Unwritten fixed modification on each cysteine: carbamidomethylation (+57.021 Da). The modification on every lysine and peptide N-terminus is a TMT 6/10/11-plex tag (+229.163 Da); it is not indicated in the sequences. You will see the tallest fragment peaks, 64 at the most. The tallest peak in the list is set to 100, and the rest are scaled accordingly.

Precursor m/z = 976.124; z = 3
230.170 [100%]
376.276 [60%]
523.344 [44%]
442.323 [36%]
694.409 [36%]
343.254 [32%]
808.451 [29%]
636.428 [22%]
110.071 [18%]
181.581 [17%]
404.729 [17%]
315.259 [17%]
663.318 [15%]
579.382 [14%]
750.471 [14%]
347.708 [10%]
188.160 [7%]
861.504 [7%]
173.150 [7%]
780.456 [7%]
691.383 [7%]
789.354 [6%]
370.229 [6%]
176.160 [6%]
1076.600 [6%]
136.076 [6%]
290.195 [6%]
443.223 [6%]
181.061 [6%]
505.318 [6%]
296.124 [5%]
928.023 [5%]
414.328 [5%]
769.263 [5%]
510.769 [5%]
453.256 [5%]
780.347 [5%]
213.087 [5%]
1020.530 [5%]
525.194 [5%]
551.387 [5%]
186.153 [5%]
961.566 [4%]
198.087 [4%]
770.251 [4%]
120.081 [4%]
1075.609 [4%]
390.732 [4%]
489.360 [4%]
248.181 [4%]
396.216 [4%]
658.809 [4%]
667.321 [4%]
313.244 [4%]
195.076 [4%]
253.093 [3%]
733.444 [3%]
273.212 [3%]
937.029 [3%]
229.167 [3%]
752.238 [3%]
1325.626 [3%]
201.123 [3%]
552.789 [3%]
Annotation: 376.276 -> y1 +K, 523.344 -> y2 +F, 636.428 -> y3 +L, 750.471 -> y4 +N, 343.254 -> b1 +I, 442.323 -> b2 +V, 579.382 -> b3 +H, 290.195 -> b3++, 694.409 -> b4 +D, 347.708 -> b4++, 808.451 -> b5 +N, 404.729 -> b5++, 453.256 -> b6++ +P, 1020.530 -> b7 +D, 510.769 -> b7++, 733.444 -> y4-NH3, 861.504 -> y5-NH3, 961.566 -> y6-CH4SO, 1075.609 -> y7-CH4SO, 396.216 -> b5-NH3++, 315.259 -> a1, 414.328 -> a2, 551.387 -> a3, 780.456 -> a5, 213.087 -> PD internal, 253.093 -> HD internal, 110.071 -> H immonium, 120.081 -> F immonium, 230.170 -> cleaved tag
Hits: {"IVHDNPDT(ph)NDEDINM(ox)QNLFK": "99%"}
Modified residues: phosphorylation on T8 and oxidation on M15; Chemical formula: C116[13C]8H195N30[15N]2O45PS; Explained intensity: 73%; Cleavages seen: 11 of 19; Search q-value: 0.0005; Source protein: eIF3h C-terminal domain-containing protein (PF3D7_1419700, Q8ILQ3); Position in protein: 446-465; Organism: Plasmodium falciparum; Precursor neutral mass: 2925.350 Da; Order taken from the database: T8-Q16

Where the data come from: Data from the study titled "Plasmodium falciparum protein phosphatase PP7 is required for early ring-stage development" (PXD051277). The sample originates from Plasmodium falciparum 3D7. The sample: strain: 3D7 DiCre PP7-HA:loxP; material: schizonts (saponin-lysed parasite pellet); medium: RPMI 1640 with Albumax II in human erythrocytes; extract: SMOAC phosphopeptide enrichment, basic reversed-phase fractionation; tmt channels: vehicle (DMSO) vs rapamycin-induced PP7 disruption, 5 each; fraction: fraction 4. Proteins were cut into peptides with trypsin. MS2 spectra: HCD, acquired on Orbitrap Eclipse.